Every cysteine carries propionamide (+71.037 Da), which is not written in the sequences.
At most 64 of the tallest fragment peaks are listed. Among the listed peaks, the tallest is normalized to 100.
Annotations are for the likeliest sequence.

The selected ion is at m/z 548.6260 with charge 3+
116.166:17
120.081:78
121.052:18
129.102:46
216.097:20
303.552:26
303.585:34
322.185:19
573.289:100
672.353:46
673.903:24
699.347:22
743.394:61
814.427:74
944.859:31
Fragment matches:
322.185,y2+
573.289,y5+
672.353,y6+
743.394,y7+
814.427,y8+
699.347,b6-H2O+
216.097,a2+
120.081,imm. F
Best candidate: QDLVNFLAAVGGHFR (0.90)
Modified residues: none
Bond coverage: 5 of 14
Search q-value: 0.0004
Protein: Tyrosine--tRNA ligase (YARS2, F6RX18)
Location: 181-195
Measured neutral mass: 1642.856 Da
Order taken from the database: Q1-L7, G11-H13, F14-R15

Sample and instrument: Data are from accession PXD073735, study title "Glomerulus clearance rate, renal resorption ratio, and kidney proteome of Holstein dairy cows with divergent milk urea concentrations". The sample was sourced from Bos taurus. Conditions of this sample: strain: German Holstein; material: kidney cortex and medulla; medium: total mixed ration, 15% crude protein. Protein cleavage by trypsin. For these measurements the instrument was Q Exactive HF.